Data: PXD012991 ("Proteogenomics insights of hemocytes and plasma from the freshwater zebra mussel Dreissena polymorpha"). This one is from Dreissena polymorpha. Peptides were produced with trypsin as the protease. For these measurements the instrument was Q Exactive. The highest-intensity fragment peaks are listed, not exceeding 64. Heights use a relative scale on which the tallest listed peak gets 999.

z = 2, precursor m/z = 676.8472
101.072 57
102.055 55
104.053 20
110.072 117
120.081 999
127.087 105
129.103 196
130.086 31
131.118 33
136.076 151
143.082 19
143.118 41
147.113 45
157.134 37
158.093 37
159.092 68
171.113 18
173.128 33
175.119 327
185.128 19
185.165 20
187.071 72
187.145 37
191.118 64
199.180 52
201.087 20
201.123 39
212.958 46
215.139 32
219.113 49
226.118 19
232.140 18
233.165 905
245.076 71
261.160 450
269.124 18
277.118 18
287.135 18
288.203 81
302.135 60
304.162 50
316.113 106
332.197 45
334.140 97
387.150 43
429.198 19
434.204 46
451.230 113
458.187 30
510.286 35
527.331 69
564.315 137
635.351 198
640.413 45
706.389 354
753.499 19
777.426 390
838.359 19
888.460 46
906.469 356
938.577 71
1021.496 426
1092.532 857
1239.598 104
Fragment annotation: 102.055 [imm E], 120.081 [imm F], 143.082 [int. AA], 157.134 [int. AL-CO], 158.093 [y1-NH3], 175.119 [y1], 185.128 [int. AL], 187.071 [int. AD], 191.118 [int. FA-CO], 201.087 [int. EA], 219.113 [int. FA], 233.165 [a2], 245.076 [int. DE], 261.160 [b2], 277.118 [int. FE], 287.135 [y2-NH3], 304.162 [y2], 316.113 [int. ADE], 332.197 [b3], 334.140 [int. FAD], 387.150 [int. ADEA], 434.204 [y3-NH3], 451.230 [y3], 564.315 [y4], 635.351 [y5], 706.389 [y6], 777.426 [y7], 888.460 [y8-H2O], 906.469 [y8], 1021.496 [y9], 1092.532 [y10], 1239.598 [y11]
Likeliest peptide: LFADEAAALFER
Confidence: 99%
Mods: none
Precursor mass error: +1.9 ppm
Protein: Cleavage stimulation factor subunit 3 (DPMN_055586, A0A9D4HSQ7)
Position in protein: 313-324
Organism: Dreissena polymorpha
Neutral mass: 1351.680 Da
Order taken from the database: none